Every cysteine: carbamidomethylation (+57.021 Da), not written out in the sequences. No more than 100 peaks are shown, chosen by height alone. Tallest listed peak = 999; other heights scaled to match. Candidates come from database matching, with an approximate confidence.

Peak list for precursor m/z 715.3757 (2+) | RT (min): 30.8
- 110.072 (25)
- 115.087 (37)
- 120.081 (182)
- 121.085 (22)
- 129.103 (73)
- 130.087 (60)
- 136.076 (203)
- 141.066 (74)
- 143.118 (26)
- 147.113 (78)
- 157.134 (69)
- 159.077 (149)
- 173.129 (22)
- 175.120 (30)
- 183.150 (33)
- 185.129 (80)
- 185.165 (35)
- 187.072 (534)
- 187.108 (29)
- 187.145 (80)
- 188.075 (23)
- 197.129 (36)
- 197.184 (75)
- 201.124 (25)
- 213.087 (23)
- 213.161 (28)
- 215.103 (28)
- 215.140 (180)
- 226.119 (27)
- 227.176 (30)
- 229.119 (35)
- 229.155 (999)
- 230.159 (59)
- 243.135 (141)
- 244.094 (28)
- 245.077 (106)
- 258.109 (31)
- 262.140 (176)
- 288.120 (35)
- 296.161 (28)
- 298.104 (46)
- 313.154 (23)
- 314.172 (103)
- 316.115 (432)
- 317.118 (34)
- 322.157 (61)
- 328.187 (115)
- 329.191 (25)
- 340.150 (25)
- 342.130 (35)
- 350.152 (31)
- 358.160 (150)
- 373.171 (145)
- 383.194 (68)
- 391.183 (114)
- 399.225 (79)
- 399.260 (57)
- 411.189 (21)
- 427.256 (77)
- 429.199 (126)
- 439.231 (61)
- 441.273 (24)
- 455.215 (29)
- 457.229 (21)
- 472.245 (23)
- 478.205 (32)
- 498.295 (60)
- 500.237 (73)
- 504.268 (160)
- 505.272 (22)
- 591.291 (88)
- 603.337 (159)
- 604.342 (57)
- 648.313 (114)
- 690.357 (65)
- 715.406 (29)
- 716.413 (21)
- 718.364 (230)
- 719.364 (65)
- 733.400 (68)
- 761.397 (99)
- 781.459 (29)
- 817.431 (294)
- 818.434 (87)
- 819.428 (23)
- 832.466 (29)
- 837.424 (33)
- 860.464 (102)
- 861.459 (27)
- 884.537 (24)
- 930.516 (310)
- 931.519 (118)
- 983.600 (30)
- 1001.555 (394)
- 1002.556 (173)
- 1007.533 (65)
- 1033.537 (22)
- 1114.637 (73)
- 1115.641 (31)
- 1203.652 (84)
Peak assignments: 129.103 -> y1-H2O, 130.087 -> y1-NH3, 147.113 -> y1, 157.134 -> LA-CO internal, 159.077 -> a2, 185.129 -> LA internal, 185.165 -> LV-CO internal, 187.072 -> b2, 187.108 -> VD-CO internal, 188.075 -> b2 iso1, 213.161 -> LV internal, 215.103 -> VD internal, 215.140 -> EL-CO internal, 243.135 -> EL internal, 245.077 -> DE internal, 262.140 -> y2, 288.120 -> a3, 296.161 -> ELA-H2O internal, 298.104 -> b3-H2O, 314.172 -> ELA internal, 316.115 -> b3, 317.118 -> b3 iso1, 328.187 -> LVD internal, 329.191 -> LVD internal iso1, 340.150 -> DEL-H2O internal, 358.160 -> DEL internal, 373.171 -> y3-H2O, 391.183 -> y3, 399.225 -> ALVD internal, 411.189 -> b4-H2O, 427.256 -> ELAL internal, 429.199 -> b4, 457.229 -> DVIE internal, 500.237 -> b5, 504.268 -> y4, 505.272 -> y4 iso1, 603.337 -> y5, 604.342 -> y5 iso1, 718.364 -> y6, 719.364 -> y6 iso1, 817.431 -> y7, 818.434 -> y7 iso1, 930.516 -> y8, 931.519 -> y8 iso1, 1001.555 -> y9, 1002.556 -> y9 iso1, 1114.637 -> y10, 1115.641 -> y10 iso1
Proposed peptides:
* ADELALVDVIEDK 0.95
Modifications: none
Chemical formula: C62H104N14O24
Mass error: +1.4 ppm
Stretches of unproven order: A1-D2

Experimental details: Species of origin: Homo sapiens. The sample: material: sputum. Peptides were generated by digestion with trypsin. Instrument for these spectra: Q Exactive HF.